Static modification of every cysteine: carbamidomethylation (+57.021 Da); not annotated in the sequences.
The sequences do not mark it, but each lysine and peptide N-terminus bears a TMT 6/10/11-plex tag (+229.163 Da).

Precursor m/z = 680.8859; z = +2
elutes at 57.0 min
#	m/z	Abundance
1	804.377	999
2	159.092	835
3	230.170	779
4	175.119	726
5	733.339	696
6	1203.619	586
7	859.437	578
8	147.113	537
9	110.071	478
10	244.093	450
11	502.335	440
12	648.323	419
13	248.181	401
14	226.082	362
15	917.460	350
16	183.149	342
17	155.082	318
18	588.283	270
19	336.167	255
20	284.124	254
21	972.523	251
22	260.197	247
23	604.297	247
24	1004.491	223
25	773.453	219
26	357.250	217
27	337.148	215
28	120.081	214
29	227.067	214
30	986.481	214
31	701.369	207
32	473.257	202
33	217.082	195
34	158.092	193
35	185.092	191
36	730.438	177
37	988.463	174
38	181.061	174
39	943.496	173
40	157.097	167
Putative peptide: NTEAVDLITR [0.90]
PTMs: only the fixed ones
Molecular formula: C55[13C]4H102N15[15N]O20
Explained intensity: 21%
Bond coverage: 3 of 9
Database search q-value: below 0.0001
Protein match: Large ribosomal subunit protein bL27m (MRPL27, Q9P0M9)
Position in protein: 110-119
Organism: Homo sapiens
Observed mass: 1359.757 Da
Peaks accounted for: {"intact tag": 230.17, "y1": 175.12, "b6": 859.44, "y4": 502.34, "b7": 972.52, "y1-NH3": 158.09}

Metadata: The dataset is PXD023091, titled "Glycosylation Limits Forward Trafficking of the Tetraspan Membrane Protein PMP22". The biological material was derived from Homo sapiens. Conditions of this sample: strain: HEK293; material: cell lysate; treatment: anti-myc co-immunoprecipitation (PMP22 bait); extract: anti-myc immunoprecipitate; method: TMT 6-plex, MudPIT LC-MS/MS. The proteins underwent trypsin digestion. The experiment used HCD for fragmentation.